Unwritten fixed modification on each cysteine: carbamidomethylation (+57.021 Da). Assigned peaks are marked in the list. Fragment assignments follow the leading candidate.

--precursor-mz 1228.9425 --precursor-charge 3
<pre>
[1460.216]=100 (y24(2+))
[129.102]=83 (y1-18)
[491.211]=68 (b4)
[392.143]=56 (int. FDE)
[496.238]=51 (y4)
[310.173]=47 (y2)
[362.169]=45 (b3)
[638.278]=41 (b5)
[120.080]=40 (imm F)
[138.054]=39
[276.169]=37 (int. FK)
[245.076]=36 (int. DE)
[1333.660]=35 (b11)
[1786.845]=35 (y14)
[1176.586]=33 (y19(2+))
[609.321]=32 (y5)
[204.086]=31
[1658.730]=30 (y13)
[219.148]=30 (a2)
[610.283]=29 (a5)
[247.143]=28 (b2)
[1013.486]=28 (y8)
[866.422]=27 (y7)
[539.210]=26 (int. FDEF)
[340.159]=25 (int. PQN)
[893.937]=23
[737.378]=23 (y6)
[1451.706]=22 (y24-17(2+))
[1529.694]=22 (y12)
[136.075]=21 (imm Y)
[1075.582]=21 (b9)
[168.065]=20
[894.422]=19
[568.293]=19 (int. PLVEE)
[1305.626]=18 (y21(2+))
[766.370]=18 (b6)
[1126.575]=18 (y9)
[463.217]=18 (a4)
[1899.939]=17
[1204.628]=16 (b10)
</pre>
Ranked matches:
* VFDEFKPLVEEPQNLIKQ[+0.9840]NCELFEQLGEYK 0.80
* VFDEFKPLVEEPQNLIKQN[+0.9840]CELFEQLGEYK 0.05
The peaks do not settle the modification site.
Protein: Albumin (ALB, P02768) | Protein positions: 397-426 | Protein's organism: Homo sapiens | Neutral mass: 3683.806 Da

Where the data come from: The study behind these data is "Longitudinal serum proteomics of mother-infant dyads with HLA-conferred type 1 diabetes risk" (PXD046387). The sample was sourced from Homo sapiens. The sample: material: serum; clinical group: HLA-conferred type 1 diabetes risk; time: time of delivery. The protease here was trypsin. Instrument used: Q Exactive HF. Fragmentation used: HCD.